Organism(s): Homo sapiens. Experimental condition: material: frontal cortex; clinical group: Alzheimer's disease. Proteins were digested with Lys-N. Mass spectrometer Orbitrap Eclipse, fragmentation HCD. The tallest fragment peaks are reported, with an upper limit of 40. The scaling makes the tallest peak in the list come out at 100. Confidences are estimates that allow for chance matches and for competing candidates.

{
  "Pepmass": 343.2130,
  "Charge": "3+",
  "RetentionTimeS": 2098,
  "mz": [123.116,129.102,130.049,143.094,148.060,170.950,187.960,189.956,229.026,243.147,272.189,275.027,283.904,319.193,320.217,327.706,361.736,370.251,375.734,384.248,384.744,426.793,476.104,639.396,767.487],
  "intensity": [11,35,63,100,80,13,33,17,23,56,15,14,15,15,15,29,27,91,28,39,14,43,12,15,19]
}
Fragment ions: 148.060 [y1 +E] | 327.706 [b5²⁺] | 767.487 [b6 +L] | 384.248 [b6²⁺] | 130.049 [y1-H2O] | 319.193 [b5-NH3²⁺] | 375.734 [b6-NH3²⁺]
Peptide candidates: {"KQLRQLLE": 0.99}
Mods: none
Elemental formula: C45H82N14O13
Monoisotopic mass: 1026.6186 Da
Error: -1.4 ppm
Matched intensity: 33%
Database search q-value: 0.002
Protein match: Noelin (OLFM1, Q99784)
Protein's organism: Homo sapiens
Order not fixed by the main ion series: K1-Q5